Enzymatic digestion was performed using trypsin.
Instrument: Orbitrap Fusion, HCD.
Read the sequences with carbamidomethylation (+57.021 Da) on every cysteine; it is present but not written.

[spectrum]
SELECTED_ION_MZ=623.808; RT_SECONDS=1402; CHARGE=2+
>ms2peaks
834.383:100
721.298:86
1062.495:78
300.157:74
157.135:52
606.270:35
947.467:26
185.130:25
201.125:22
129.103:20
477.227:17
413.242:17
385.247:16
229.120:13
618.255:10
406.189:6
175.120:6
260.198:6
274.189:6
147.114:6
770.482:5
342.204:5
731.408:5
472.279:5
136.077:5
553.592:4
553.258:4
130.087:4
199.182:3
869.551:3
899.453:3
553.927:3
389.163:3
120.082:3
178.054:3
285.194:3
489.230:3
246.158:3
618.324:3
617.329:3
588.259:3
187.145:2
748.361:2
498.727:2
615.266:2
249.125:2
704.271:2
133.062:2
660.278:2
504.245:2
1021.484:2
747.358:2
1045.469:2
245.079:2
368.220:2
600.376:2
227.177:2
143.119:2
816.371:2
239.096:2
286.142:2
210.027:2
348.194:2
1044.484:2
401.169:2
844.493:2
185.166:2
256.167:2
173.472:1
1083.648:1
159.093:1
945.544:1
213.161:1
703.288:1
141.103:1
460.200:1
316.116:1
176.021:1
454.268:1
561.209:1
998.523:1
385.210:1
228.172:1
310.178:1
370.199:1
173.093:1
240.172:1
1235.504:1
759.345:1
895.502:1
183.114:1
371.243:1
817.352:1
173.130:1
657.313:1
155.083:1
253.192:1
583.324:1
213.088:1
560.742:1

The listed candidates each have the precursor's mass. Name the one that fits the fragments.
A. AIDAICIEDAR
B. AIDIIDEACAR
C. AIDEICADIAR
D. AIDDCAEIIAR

The answer is B. Looking at matched b and y ions, we get 6 for A, 12 for B, 6 for C and 6 for D.

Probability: 99%
Annotated peaks: 157.135 a2; 175.120 y1; 185.130 b2; 199.182 int. II-CO; 201.125 int. ID-CO; 227.177 int. II; 229.120 int. ID; 245.079 int. DE; 246.158 y2; 300.157 b3; 316.116 int. DEA; 342.204 int. IDI; 385.247 a4; 389.163 y3-NH3; 406.189 y3; 413.242 b4; 460.200 y4-NH3; 477.227 y4; 588.259 y5-H2O; 606.270 y5; 703.288 y6-H2O; 704.271 y6-NH3; 721.298 y6; 816.371 y7-H2O; 817.352 y7-NH3; 834.383 y7; 947.467 y8; 1044.484 y9-H2O; 1045.469 y9-NH3; 1062.495 y9